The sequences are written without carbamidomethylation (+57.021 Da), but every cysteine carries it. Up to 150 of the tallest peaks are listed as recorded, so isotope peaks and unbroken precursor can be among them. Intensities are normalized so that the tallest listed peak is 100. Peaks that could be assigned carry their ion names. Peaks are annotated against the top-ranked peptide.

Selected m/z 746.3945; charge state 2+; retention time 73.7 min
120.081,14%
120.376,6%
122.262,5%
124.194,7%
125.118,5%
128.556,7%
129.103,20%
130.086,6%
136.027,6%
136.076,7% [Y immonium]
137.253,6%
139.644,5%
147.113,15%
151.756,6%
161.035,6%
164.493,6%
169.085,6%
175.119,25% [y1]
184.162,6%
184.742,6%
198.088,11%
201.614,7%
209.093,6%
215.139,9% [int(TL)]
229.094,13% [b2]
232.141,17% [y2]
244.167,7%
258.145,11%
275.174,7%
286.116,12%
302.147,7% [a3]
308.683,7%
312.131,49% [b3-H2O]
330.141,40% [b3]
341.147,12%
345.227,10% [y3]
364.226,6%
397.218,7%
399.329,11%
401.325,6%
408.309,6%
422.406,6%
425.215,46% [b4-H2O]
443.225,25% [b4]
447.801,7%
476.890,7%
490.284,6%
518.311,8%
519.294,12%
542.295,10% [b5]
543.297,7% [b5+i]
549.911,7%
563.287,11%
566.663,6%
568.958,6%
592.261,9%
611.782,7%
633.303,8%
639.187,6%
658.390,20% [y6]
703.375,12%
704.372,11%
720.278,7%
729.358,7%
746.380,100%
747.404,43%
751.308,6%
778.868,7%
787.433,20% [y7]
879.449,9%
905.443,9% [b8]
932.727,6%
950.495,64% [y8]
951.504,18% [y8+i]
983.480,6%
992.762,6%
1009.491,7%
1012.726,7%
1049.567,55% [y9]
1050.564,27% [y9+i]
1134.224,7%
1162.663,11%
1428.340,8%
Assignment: [+43.0058]-ANTLVYEAELLGR
Confidence: 0.99
Formula: C65H106N18O22; Precursor mass error: +1.0 ppm; Share of listed intensity explained: 44%; From protein: DENN domain-containing protein 4B (DENND4B, O75064); Position in protein: 206-218; Measured neutral mass: 1490.774 Da; Residues the ladder does not order: A1-N2, E9-L10

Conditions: Source species: Homo sapiens. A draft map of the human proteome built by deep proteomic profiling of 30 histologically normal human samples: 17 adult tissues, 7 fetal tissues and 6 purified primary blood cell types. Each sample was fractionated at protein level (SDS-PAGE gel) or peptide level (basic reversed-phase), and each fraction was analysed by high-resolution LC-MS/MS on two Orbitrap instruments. Experimental condition: clinical group: histologically normal; time: adult; material: CD4+ T cells; extract: basic reversed-phase peptide fractionation; method: basic reversed-phase fractionation, LTQ Orbitrap Elite; fraction: 07. Proteolytic enzyme: trypsin. MS/MS fragmentation: HCD.